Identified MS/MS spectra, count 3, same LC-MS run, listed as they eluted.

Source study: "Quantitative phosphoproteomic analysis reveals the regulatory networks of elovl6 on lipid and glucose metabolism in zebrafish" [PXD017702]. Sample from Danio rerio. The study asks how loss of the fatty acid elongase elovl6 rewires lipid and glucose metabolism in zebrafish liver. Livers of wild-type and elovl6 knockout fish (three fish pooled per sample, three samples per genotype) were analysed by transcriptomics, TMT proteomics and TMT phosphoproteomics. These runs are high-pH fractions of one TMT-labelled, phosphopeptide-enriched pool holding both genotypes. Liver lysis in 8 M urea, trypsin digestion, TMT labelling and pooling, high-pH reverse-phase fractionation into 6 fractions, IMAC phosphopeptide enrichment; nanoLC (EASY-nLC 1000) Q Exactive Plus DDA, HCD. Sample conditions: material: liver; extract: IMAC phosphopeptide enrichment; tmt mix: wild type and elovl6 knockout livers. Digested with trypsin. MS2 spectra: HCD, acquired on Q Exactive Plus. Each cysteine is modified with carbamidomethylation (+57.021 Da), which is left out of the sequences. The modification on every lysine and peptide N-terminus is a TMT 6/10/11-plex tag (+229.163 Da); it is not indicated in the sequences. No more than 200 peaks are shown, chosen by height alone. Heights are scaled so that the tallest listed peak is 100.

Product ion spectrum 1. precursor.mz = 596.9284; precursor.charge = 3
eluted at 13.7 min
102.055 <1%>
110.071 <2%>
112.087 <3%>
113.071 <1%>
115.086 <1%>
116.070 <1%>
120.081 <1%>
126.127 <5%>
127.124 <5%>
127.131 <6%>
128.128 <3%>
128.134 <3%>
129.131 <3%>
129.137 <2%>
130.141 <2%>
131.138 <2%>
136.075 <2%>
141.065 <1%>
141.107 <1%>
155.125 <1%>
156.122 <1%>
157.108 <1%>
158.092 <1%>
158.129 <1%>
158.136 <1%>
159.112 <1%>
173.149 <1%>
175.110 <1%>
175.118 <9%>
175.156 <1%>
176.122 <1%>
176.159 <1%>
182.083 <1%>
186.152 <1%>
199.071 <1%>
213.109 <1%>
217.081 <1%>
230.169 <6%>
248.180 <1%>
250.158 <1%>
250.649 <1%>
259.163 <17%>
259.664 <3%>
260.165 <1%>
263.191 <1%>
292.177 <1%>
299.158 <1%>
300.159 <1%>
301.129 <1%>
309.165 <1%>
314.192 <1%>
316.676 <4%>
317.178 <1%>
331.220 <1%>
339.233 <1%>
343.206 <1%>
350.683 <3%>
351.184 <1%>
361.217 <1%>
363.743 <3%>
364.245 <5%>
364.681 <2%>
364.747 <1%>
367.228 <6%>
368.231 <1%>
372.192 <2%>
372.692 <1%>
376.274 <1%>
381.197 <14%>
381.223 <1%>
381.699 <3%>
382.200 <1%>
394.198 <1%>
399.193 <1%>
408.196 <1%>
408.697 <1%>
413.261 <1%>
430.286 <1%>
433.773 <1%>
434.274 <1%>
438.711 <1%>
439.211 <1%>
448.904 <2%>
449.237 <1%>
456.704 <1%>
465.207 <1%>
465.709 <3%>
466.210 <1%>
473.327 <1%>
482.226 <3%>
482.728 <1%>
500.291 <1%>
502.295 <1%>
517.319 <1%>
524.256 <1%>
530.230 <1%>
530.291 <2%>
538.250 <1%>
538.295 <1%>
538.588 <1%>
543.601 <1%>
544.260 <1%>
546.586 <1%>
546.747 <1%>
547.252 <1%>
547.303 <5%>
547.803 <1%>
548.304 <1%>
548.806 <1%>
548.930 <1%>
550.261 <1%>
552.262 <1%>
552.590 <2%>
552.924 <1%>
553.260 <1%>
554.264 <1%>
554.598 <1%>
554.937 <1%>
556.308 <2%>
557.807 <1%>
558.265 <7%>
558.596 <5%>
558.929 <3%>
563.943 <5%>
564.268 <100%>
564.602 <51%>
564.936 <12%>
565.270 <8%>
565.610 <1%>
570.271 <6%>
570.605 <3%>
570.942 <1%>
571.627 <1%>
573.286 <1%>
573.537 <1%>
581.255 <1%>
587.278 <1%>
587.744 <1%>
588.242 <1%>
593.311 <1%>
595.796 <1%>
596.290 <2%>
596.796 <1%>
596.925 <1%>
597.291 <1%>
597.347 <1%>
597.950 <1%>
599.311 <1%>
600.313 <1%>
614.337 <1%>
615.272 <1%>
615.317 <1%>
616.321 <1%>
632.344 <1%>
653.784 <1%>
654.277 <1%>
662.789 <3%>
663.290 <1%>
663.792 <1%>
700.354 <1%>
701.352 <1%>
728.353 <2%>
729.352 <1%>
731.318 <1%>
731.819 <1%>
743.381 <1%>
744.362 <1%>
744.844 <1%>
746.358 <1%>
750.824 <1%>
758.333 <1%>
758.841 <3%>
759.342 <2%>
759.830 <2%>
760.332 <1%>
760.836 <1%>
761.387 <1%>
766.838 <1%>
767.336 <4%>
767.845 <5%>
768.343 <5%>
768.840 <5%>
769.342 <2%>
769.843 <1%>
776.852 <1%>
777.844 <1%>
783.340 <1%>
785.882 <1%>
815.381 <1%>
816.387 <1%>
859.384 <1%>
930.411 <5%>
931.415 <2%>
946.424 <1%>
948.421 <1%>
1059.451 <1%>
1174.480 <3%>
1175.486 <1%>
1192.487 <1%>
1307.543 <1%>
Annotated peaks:
102.055 → immonium E
110.071 → immonium H
112.087 → immonium R-NH3
126.127 → reporter ion
127.124 → reporter ion
127.131 → reporter ion
128.128 → reporter ion
128.134 → reporter ion
129.131 → reporter ion
129.137 → reporter ion
130.141 → reporter ion
131.138 → reporter ion
136.075 → immonium Y
157.108 → y1-H2O
158.092 → y1-NH3
175.118 → y1
176.122 → y1 iso1
199.071 → internal-ES-H2O
217.081 → internal-ES
230.169 → whole tag
250.158 → y4-H2O^2
250.649 → y4-NH3^2
259.163 → y4^2
259.664 → y4^2 iso1
260.165 → y4^2 iso2
300.159 → b3-H3PO4^2
314.192 → y2-NH3
316.676 → y5^2
317.178 → y5^2 iso1
331.220 → y2
339.233 → a1
343.206 → internal-SVR
364.681 → b4-H3PO4^2
367.228 → b1
368.231 → b1 iso1
372.192 → y6-H2O^2
372.692 → y6-H2O^2 iso1
381.197 → y6^2
381.699 → y6^2 iso1
382.200 → y6^2 iso2
408.196 → b5-H3PO4^2
408.697 → b5-H3PO4^2 iso1
413.261 → y3-NH3
430.286 → y3
438.711 → y7^2
439.211 → y7^2 iso1
465.709 → b6-H3PO4^2
466.210 → b6-H3PO4^2 iso1
482.226 → y8^2
482.728 → y8^2 iso1
500.291 → y4-NH3
502.295 → a2
517.319 → y4
530.230 → b7-H3PO4^2
530.291 → b2
546.747 → y9^2
547.252 → y9^2 iso1
564.268 → p-H3PO4^3
564.602 → p-H3PO4^3 iso1
564.936 → p-H3PO4^3 iso2
565.270 → p-H3PO4^3 iso3
581.255 → y10-H3PO4^2
587.744 → b8-H3PO4^2
588.242 → b8-H3PO4^2 iso1
596.925 → p^3
599.311 → b3-H3PO4
600.313 → b3-H3PO4 iso1
614.337 → y5-H2O
615.317 → y5-NH3
616.321 → y5-NH3 iso1
632.344 → y5
662.789 → y11-H3PO4^2
663.290 → y11-H3PO4^2 iso1
663.792 → y11-H3PO4^2 iso2
728.353 → b4-H3PO4
729.352 → b4-H3PO4 iso1
743.381 → y6-H2O
744.362 → y6-NH3
758.841 → b11-H3PO4^2
759.342 → b11-H3PO4^2 iso1
761.387 → y6
815.381 → b5-H3PO4
816.387 → b5-H3PO4 iso1
859.384 → y7-NH3
930.411 → b6-H3PO4
931.415 → b6-H3PO4 iso1
946.424 → y8-NH3
1059.451 → b7-H3PO4
1174.480 → b8-H3PO4
1175.486 → b8-H3PO4 iso1
Best match: HYS(ph)ESDEDSVRR (very high)
Chemical formula: C67[13C]4H111N21[15N]O30P; Precursor neutral mass: 1787.763 Da

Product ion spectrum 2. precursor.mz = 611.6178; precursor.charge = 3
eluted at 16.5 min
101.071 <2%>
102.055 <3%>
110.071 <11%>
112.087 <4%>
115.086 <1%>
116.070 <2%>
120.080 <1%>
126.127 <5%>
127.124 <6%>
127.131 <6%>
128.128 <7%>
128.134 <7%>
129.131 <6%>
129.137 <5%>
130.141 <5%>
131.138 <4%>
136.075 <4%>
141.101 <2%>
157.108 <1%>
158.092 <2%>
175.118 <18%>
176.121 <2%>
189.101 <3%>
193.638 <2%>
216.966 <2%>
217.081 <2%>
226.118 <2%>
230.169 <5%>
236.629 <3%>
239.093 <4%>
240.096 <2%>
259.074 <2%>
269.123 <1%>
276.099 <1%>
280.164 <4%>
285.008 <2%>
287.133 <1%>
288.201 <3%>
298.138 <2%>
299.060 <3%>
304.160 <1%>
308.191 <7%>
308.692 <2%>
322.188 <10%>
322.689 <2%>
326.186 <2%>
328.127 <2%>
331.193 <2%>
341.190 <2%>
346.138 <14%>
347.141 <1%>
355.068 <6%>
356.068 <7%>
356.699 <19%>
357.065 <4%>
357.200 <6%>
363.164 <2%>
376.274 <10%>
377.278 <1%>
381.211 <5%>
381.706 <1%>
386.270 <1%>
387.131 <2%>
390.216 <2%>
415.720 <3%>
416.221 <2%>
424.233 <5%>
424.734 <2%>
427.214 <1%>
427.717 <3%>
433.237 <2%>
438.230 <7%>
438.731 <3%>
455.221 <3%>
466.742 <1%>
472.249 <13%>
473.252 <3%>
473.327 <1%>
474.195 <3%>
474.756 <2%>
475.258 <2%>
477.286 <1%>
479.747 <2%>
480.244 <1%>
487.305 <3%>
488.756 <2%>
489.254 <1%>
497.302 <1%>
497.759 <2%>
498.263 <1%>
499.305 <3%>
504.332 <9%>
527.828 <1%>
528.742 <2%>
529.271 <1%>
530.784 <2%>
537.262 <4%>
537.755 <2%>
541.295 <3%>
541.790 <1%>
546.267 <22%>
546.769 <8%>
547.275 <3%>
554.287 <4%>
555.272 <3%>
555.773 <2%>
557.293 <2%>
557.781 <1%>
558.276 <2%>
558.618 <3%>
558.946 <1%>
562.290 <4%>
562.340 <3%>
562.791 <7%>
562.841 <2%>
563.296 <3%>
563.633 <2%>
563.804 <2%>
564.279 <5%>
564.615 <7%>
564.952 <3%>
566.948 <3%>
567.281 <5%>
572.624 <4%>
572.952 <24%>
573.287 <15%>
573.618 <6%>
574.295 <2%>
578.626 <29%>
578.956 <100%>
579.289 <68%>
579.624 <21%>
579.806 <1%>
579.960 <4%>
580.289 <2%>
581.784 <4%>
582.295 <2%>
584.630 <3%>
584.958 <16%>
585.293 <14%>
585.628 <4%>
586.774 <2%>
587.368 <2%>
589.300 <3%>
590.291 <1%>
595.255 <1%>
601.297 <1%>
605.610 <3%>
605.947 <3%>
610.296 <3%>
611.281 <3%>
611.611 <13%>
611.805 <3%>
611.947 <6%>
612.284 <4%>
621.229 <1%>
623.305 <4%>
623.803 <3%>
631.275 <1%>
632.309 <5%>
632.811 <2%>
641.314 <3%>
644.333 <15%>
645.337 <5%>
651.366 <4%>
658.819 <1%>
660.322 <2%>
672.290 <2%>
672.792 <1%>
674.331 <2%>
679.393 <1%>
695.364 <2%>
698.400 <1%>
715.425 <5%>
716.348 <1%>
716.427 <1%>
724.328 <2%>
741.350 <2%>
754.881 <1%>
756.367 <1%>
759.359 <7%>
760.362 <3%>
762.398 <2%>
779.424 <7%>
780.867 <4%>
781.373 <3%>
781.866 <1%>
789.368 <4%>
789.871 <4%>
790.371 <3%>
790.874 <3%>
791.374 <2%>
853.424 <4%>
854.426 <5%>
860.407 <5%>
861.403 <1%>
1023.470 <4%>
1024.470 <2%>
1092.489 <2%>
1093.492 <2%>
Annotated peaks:
101.071 → immonium Q
102.055 → immonium E
112.087 → immonium R-NH3
126.127 → reporter ion
127.124 → reporter ion
127.131 → reporter ion
128.128 → reporter ion
128.134 → reporter ion
129.131 → reporter ion
129.137 → reporter ion
130.141 → reporter ion
131.138 → reporter ion
136.075 → immonium Y
157.108 → y1-H2O
158.092 → y1-NH3
175.118 → y1
176.121 → y1 iso1
193.638 → b1^2
217.081 → internal-TD
230.169 → whole tag
236.629 → y4^2
287.133 → y2-NH3
298.138 → internal-PAE
304.160 → y2
322.188 → b3^2
322.689 → b3^2 iso1
356.699 → b4-H3PO4^2
357.200 → b4-H3PO4^2 iso1
386.270 → b1
438.230 → b5-H3PO4^2
438.731 → b5-H3PO4^2 iso1
455.221 → y4-NH3
472.249 → y4
473.252 → y4 iso1
488.756 → b6-H3PO4^2
489.254 → b6-H3PO4^2 iso1
497.302 → b2-NH3
528.742 → b6-H2O^2
546.267 → b7-H3PO4^2
546.769 → b7-H3PO4^2 iso1
547.275 → b7-H3PO4^2 iso2
578.956 → p-H3PO4^3
579.289 → p-H3PO4^3 iso1
579.624 → p-H3PO4^3 iso2
579.960 → p-H3PO4^3 iso3
581.784 → b8-H3PO4^2
595.255 → b7^2
605.610 → p-H2O^3
605.947 → p-H2O^3 iso1
611.611 → p^3
611.947 → p^3 iso1
612.284 → p^3 iso2
632.309 → b9-H3PO4^2
632.811 → b9-H3PO4^2 iso1
644.333 → y6
645.337 → y6 iso1
672.290 → b9-H2O^2
672.792 → b9-H2O^2 iso1
716.348 → b11-H3PO4^2
741.350 → y7-H2O
759.359 → y7
760.362 → y7 iso1
780.867 → b12-H3PO4^2
781.373 → b12-H3PO4^2 iso1
860.407 → y8
861.403 → y8 iso1
1023.470 → y9
1024.470 → y9 iso1
1092.489 → y10-H3PO4
1093.492 → y10-H3PO4 iso1
Best match: RQES(ph)YTDATPAER (very high)
Chemical formula: C70[13C]4H119N21[15N]O30P; Precursor neutral mass: 1831.832 Da

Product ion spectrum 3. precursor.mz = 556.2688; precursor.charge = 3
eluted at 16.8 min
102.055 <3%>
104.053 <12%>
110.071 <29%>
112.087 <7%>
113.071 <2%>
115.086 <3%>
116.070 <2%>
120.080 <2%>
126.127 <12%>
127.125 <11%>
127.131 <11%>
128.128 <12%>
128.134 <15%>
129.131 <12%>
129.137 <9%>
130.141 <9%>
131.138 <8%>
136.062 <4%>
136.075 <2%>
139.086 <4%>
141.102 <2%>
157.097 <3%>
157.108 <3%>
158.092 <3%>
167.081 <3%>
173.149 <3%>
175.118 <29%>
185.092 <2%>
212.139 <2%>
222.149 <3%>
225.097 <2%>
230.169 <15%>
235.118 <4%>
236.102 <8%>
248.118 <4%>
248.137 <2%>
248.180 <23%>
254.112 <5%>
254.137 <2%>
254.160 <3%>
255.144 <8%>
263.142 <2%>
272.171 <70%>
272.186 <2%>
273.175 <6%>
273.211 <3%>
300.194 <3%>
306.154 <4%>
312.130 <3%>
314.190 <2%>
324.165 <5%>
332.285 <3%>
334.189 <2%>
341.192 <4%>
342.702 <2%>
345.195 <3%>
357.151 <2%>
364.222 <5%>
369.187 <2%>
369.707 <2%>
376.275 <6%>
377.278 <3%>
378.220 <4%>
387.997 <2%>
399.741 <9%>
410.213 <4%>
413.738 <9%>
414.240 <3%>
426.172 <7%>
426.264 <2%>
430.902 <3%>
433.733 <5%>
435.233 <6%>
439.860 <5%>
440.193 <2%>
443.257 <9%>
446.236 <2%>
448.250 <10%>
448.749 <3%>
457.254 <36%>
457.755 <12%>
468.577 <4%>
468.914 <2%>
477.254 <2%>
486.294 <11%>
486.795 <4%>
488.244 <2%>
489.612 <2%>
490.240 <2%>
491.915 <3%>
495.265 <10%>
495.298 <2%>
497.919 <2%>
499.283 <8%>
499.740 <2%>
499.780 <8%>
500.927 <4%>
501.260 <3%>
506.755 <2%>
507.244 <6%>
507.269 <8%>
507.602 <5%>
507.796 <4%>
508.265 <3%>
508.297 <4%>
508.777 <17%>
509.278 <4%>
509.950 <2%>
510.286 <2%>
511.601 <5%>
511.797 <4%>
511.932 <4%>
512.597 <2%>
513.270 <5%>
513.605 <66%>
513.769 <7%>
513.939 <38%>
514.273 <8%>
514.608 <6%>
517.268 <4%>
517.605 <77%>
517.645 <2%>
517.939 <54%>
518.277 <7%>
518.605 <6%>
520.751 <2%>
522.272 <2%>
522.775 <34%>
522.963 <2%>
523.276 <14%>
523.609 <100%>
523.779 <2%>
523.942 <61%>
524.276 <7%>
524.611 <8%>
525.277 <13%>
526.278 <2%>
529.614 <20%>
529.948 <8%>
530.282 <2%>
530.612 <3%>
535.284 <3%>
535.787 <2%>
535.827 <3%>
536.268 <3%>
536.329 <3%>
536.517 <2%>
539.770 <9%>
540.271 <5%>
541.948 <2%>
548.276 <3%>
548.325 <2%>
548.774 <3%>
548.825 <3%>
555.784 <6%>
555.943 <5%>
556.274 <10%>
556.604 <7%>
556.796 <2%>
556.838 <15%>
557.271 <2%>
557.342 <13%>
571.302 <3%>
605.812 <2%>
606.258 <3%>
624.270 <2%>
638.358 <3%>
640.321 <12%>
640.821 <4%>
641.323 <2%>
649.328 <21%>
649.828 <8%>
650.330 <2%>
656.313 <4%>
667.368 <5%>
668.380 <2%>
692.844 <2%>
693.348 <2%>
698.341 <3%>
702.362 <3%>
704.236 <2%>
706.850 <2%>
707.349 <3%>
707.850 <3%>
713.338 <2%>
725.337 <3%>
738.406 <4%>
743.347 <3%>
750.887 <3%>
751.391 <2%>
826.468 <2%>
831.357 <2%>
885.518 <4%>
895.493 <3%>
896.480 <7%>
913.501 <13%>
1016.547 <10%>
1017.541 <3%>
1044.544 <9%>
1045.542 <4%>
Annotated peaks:
104.053 → immonium M
112.087 → immonium R-NH3
126.127 → reporter ion
127.125 → reporter ion
127.131 → reporter ion
128.128 → reporter ion
128.134 → reporter ion
129.131 → reporter ion
129.137 → reporter ion
130.141 → reporter ion
131.138 → reporter ion
157.097 → internal-PS-CO
157.108 → y1-H2O
158.092 → y1-NH3
167.081 → internal-PS-H2O
175.118 → y1
185.092 → internal-PS
222.149 → b2^2
230.169 → whole tag
254.160 → y2-H2O
255.144 → y2-NH3
263.142 → y5-H3PO4^2
272.171 → y2
273.175 → y2 iso1
312.130 → y5^2
314.190 → b4^2
334.189 → b5-NH3^2
341.192 → y3-H3PO4
342.702 → b5^2
369.707 → b6-NH3^2
378.220 → b6^2
413.738 → b7^2
414.240 → b7^2 iso1
426.264 → b2-NH3
448.250 → b8-H2O^2
448.749 → b8-H2O^2 iso1
457.254 → b8^2
457.755 → b8^2 iso1
513.769 → b9-H2O^2
514.273 → b9-H2O^2 iso1
522.775 → b9^2
523.276 → b9^2 iso1
523.609 → p-H3PO4^3
523.779 → b9^2 iso2
523.942 → p-H3PO4^3 iso1
524.276 → p-H3PO4^3 iso2
524.611 → p-H3PO4^3 iso3
525.277 → y5-H3PO4
526.278 → y5-H3PO4 iso1
571.302 → b10^2
605.812 → b11-H2O^2
649.328 → b12-H3PO4^2
649.828 → b12-H3PO4^2 iso1
650.330 → b12-H3PO4^2 iso2
656.313 → y6-H3PO4
667.368 → b5-NH3
738.406 → b6-NH3
743.347 → y7-H3PO4
826.468 → b7
895.493 → b8-H2O
896.480 → b8-NH3
913.501 → b8
1016.547 → a9
1017.541 → a9 iso1
1044.544 → b9
1045.542 → b9 iso1
Best match: RGPSGAASMPSS(ph)PR (high)
Chemical formula: C62[13C]4H113N21[15N]O24PS; Precursor neutral mass: 1665.785 Da